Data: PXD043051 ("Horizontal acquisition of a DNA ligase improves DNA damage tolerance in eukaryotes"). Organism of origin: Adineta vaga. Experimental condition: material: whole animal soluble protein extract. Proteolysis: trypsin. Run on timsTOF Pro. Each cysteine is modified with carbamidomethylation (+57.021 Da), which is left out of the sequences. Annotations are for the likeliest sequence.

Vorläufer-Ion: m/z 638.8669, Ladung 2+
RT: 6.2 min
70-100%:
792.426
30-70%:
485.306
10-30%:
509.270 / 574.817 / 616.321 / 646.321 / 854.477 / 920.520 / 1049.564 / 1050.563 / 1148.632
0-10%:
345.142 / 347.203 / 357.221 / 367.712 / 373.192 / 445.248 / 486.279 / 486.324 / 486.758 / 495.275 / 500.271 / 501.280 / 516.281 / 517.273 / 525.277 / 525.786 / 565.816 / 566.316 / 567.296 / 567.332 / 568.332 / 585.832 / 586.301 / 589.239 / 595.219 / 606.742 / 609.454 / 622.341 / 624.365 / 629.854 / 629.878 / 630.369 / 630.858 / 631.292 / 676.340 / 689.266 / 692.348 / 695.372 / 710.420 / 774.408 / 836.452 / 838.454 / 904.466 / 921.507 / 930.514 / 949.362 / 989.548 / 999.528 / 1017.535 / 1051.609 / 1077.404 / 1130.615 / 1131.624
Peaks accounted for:
mz,ion
695.372,y6
792.426,y7
920.520,y8
1049.564,y9
525.277,y9++
1148.632,y10
574.817,y10++
485.306,b4
710.420,b6
854.477,b8
1017.535,b9
509.270,b9++
1130.615,b10
565.816,b10++
774.408,y7-H2O
516.281,y9-H2O++
347.203,b6-NH3++
836.452,b8-H2O
999.528,b9-H2O
500.271,b9-H2O++
989.548,a9
629.854,precursor-H2O++
646.321,int(PQGSYI)
566.316,b10++ isotope
1050.563,y9 isotope
1131.624,b10 isotope
Call: KVEKPQGSYIK
Certainty: 99%
Modified residues: none | Chemical formula: C58H97N15O17 | Error: +0.4 ppm | Observed mass: 1275.719 Da | Stretches of unproven order: G7-S8